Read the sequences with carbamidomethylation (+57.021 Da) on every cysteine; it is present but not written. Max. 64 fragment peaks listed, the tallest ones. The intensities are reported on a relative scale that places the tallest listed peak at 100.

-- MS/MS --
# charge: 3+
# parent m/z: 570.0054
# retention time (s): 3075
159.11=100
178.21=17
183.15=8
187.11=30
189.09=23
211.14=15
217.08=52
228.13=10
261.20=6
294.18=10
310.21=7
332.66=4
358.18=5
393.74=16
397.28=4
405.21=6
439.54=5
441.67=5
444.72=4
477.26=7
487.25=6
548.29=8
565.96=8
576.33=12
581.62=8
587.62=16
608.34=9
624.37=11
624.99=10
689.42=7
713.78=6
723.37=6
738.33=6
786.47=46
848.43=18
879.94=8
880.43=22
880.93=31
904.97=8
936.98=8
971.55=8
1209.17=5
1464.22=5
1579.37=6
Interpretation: INVSPIINAPLVTTGAK
Estimated confidence: 0.90
Mods: none
Elemental formula: C77H134N20O23
Bonds covered: 7 of 16
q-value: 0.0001
Measured neutral mass: 1706.994 Da
Residues the ladder does not order: I1-N2, V3-I6, N8-A9, T13-K17
Marked peaks:
y8	786.47
y8++	393.74
y6	576.33
b6	624.37
b2	228.13
y10	971.55
y5	477.26
y7	689.42

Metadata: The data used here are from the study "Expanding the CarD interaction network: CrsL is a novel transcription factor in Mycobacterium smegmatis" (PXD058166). The sample comes from Mycolicibacterium smegmatis. Recorded for this sample: material: cells; genotype: ApeB-FLAG; treatment: anhydrotetracycline induction; dose: 10 ng/mL anhydrotetracycline; time: stationary phase (24 h); medium: Middlebrook 7H9 with 0.2% glycerol and 0.05% Tween 80; extract: anti-FLAG immunoprecipitation eluate. The protease used was trypsin. These are HCD spectra acquired on Orbitrap Fusion Lumos.